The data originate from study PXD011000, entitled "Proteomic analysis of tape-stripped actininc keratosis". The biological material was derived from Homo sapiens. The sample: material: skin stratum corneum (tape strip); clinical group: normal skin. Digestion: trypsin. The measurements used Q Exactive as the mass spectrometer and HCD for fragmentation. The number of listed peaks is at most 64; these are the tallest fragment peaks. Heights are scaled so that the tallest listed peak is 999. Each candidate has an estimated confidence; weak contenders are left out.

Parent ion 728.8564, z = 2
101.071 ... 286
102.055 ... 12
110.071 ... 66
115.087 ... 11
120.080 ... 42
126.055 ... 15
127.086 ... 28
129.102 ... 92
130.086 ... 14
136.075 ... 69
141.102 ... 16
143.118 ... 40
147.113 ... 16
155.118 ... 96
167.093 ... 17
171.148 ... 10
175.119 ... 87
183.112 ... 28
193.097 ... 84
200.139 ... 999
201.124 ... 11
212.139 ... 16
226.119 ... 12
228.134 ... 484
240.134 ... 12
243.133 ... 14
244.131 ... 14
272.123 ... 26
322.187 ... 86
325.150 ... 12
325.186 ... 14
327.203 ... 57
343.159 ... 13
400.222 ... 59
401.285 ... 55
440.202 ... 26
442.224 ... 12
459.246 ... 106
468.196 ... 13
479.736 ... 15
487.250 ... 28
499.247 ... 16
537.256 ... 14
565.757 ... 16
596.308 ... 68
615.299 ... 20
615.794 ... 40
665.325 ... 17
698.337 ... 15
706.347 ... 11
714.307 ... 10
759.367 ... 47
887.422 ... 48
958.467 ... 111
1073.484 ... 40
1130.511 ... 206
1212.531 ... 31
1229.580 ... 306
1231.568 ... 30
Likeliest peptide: (cam)-AVVGDAQYHHFR (moderate, 70%)
What each peak is: a1 101.071; imm(H) 110.071; imm(F) 120.080; imm(Y) 136.075; y1 175.119; a2 200.139; b2 228.134; internal VGD 272.123; y2 322.187; b3 327.203; internal VGDA 343.159; y3-NH3 442.224; y3 459.246; y7 2+ 479.736; b5 499.247; y8 2+ 537.256; y9 2+ 565.757; y4 596.308; y10 2+ 615.299; b7 698.337; y5 759.367; y6 887.422; y7 958.467; y8 1073.484; y9 1130.511; y10 1229.580